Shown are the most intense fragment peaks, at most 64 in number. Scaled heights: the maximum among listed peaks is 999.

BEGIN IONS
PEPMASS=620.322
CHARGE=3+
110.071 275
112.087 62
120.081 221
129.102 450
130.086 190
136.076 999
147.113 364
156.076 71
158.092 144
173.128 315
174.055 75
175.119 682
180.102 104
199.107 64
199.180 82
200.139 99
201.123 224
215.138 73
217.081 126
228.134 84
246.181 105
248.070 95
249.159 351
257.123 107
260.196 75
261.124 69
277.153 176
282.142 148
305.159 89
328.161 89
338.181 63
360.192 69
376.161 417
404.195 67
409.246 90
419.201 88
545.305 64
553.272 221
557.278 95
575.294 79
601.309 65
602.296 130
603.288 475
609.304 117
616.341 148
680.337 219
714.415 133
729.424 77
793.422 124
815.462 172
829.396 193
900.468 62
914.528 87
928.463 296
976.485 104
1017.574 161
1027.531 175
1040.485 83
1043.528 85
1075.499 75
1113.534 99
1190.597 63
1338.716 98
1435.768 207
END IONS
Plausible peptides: {"YLM[Oxidation]PPSHPGQQVVYVK": "fairly confident"}
Molecular formula: C86H131N21O23S
Calculated mass: 1857.9447 Da
Share of listed intensity explained: 34%
Cleavages seen: 7 of 15
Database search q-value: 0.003
Peak assignments:
110.071,imm. H
129.102,y1-H2O
130.086,y1-NH3
136.076,imm. Y
147.113,y1
246.181,y2
249.159,a2
277.153,b2
360.192,b3-CH4SO
409.246,y3
419.201,internal PPSH
1017.574,y9
1338.716,y12
1435.768,y13

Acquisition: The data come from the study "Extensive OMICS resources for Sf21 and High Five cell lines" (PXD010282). Species listed for the study: Spodoptera frugiperda and Trichoplusia ni. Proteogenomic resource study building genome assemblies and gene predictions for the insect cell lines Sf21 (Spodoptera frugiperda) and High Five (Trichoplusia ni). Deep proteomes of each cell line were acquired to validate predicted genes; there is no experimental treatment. Sample conditions: strain: Sf21; material: cells; extract: tryptic peptides, high pH reversed-phase prefractionated; method: MaxQuant Andromeda peak list, HCD FTMS. Proteins were proteolysed with trypsin. Processing: isotope clusters collapsed and converted to charge 1; other peaks left as measured.